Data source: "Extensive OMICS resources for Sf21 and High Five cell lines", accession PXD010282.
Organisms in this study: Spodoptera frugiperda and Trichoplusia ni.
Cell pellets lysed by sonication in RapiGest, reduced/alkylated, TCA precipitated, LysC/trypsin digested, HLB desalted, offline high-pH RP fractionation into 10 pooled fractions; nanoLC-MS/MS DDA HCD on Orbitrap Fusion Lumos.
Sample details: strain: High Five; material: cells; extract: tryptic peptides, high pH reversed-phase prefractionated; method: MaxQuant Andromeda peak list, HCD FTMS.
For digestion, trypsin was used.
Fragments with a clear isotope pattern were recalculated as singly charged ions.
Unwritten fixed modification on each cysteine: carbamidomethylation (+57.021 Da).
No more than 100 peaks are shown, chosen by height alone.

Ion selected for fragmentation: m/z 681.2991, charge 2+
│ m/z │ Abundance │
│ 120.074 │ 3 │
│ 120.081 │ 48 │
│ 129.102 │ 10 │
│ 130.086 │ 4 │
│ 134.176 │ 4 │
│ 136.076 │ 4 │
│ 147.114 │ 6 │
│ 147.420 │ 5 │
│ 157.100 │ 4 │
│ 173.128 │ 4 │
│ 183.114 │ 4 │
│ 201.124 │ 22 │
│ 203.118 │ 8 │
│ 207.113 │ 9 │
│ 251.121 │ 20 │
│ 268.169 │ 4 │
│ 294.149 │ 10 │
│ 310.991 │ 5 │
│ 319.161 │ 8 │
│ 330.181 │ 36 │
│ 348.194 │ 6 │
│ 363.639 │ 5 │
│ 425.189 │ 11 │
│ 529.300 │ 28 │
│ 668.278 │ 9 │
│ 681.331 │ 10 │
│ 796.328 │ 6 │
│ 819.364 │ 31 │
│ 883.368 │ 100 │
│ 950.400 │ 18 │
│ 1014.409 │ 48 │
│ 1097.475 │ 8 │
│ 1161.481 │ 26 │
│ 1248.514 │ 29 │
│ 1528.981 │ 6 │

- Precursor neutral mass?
  1360.584 Da, obtained as 2 × (m/z − 1.00728).

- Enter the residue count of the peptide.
  Its length is 11 residues.

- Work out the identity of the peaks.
  147.11 -> y1 +K, 294.15 -> y2 +M(ox), 425.19 -> y3 +M, 668.28 -> y5 +NE, 796.33 -> y6 +Q, 883.37 -> y7 +S, 1014.41 -> y8 +M, 1161.48 -> y9 +F, 1248.51 -> y10 +S, 201.12 -> b2 +LS, 348.19 -> b3 +F, 129.10 -> y1-H2O, 130.09 -> y1-NH3, 819.36 -> y7-CH4SO, 1097.48 -> y9-CH4SO, 183.11 -> b2-H2O, 330.18 -> b3-H2O, 173.13 -> a2, 120.08 -> imm(F)

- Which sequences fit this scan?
  LSFMSQNEMM(ox)K (good); else LSFMSQNEM(ox)MK (speculative)
Same sequence; the site is what is uncertain.

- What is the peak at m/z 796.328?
  Identity of m/z 796.328: y6 - the last 6 residues (QNEMMK), charge 1+.